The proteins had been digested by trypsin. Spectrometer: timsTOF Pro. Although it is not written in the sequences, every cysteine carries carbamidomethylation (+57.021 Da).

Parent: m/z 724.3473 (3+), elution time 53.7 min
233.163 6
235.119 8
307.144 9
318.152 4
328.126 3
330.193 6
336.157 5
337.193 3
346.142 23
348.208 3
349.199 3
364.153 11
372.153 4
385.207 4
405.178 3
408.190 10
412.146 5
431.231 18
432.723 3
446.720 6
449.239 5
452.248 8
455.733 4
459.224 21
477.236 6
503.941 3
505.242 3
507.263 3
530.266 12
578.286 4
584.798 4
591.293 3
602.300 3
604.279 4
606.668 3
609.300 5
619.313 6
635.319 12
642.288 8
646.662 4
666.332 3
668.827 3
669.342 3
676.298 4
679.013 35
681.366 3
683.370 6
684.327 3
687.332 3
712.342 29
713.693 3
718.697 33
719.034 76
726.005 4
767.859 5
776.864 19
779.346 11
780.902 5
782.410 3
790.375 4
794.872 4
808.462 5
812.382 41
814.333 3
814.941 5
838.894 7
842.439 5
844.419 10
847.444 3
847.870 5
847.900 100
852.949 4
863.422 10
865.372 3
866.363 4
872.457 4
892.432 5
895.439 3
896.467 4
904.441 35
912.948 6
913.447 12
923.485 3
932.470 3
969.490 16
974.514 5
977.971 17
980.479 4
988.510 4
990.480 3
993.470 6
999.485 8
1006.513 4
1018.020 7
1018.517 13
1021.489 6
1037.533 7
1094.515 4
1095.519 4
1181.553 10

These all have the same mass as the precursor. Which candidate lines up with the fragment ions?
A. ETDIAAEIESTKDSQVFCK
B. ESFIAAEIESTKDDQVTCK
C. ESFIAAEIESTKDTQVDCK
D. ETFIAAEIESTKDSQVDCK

B

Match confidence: 99%
Matched peaks: 307.14 = y2; 336.16 = a3; 346.14 = b3-H2O; 364.15 = b3; 385.21 = int IAAE; 408.19 = y3; 449.24 = a4; 459.22 = b4-H2O; 477.24 = b4; 507.26 = y4; 530.27 = b5-H2O; 619.31 = b6; 635.32 = y5; 712.34 = y12^2+; 767.86 = y13-H2O^2+; 776.86 = y13^2+; 812.38 = y14^2+; 838.89 = y15-H2O^2+; 847.90 = y15^2+; 865.37 = y7; 895.44 = y16-H2O^2+; 904.44 = y16^2+; 977.97 = y17^2+; 990.48 = b9; 993.47 = y8; 1021.49 = y18^2+; 1094.52 = y9; 1095.52 = y9 isotope; 1181.55 = y10